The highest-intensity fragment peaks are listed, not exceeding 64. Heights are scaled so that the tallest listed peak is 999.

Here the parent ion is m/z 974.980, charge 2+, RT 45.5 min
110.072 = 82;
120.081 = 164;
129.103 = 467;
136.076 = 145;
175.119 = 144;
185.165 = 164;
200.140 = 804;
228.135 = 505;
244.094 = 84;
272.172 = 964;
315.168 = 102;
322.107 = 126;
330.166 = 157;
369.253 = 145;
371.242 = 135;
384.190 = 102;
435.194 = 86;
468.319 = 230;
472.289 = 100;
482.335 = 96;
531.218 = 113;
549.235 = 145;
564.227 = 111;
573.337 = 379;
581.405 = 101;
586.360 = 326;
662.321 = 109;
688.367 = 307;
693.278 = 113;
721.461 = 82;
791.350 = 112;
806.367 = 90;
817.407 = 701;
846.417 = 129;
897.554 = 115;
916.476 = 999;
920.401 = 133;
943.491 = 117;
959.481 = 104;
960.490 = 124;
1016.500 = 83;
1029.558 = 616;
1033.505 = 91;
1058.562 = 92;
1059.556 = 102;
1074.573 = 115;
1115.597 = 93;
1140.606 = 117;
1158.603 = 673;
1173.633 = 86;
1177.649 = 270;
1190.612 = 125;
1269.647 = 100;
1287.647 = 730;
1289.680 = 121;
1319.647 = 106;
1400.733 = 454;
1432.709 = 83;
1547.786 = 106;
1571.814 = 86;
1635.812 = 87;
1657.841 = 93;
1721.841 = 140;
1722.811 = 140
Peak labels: [(175.12, "y1"), (272.17, "y2"), (371.24, "y3"), (472.29, "y4"), (573.34, "y5"), (688.37, "y6"), (817.41, "y7"), (916.48, "y8"), (1029.56, "y9"), (1158.60, "y10"), (1287.65, "y11"), (1400.73, "y12"), (1721.84, "y15"), (228.14, "b2"), (315.17, "b3"), (549.24, "b5"), (662.32, "b6"), (920.40, "b8"), (1269.65, "y11-H2O"), (1657.84, "y15-CH4SO"), (384.19, "b4-H2O"), (200.14, "a2"), (322.11, "internal SSM(ox)"), (435.19, "internal ISSM(ox)")]
First choice: NISSM(ox)LEEIVEDTTVPR
Confidence: confident
Competing matches: -
Elemental formula: C81H137N21O32S
Intensity explained: 62%
Bond coverage: 14 of 16
Protein match: UPF0147 protein MMP1188 (MMP1188, Q6LY05)
Location: 15-31
Taxon: Methanococcus maripaludis
Observed mass: 1947.945 Da
Residues the ladder does not order: N1-I2, S4-M5

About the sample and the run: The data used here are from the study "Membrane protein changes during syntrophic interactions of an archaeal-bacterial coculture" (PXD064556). Species in the dataset: Nitratidesulfovibrio vulgaris str. Hildenborough and Methanococcus maripaludis S2. Experimental condition: treatment: monoculture; material: whole cells; medium: CCMA medium, anaerobic, 37 °C; time: stationary phase. Digestion of the proteins employed trypsin. Instrument used: Orbitrap Exploris 480. Fragmentation used: HCD.